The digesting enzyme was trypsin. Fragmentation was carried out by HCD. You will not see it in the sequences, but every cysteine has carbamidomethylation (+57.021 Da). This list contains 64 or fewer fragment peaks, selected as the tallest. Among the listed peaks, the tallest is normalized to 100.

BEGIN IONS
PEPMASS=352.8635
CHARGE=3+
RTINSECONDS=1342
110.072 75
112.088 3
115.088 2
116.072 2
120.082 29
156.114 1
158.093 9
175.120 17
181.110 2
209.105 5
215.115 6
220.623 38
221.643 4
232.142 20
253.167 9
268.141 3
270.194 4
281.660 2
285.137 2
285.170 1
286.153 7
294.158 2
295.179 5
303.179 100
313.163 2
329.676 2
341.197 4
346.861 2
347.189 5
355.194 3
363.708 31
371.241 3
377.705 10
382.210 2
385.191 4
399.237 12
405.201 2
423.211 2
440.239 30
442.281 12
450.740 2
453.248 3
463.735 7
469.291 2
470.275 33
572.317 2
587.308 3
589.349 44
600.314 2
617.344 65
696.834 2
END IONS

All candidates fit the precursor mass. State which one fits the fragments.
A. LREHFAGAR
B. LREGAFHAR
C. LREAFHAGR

Pick C, LREAFHAGR. Matched b and y fragment ions: 6 for A, 4 for B and 13 for C.

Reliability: 0.99
Fragment matches: 175.12 (y1 +R), 232.14 (y2 +G), 303.18 (y3 +A), 440.24 (y4 +H), 220.62 (y4(2+)), 587.31 (y5 +F), 294.16 (y5(2+)), 329.68 (y6(2+) +A), 270.19 (b2 +LR), 399.24 (b3 +E), 470.28 (b4 +A), 617.34 (b5 +F), 377.71 (b6(2+) +H), 158.09 (y1-17), 215.12 (y2-17), 285.17 (y3-18), 286.15 (y3-17), 423.21 (y4-17), 385.19 (y7-18(2+)), 463.74 (y8-17(2+)), 253.17 (b2-17), 382.21 (b3-17), 453.25 (b4-17), 600.31 (b5-17), 371.24 (a3), 442.28 (a4), 589.35 (a5), 346.86 (prec-18(3+)), 347.19 (prec-17(3+)), 181.11 (int(HA-28)), 209.11 (int(HA)), 285.14 (int(FH)), 110.07 (immonium H), 112.09 (immonium R-17), 120.08 (immonium F)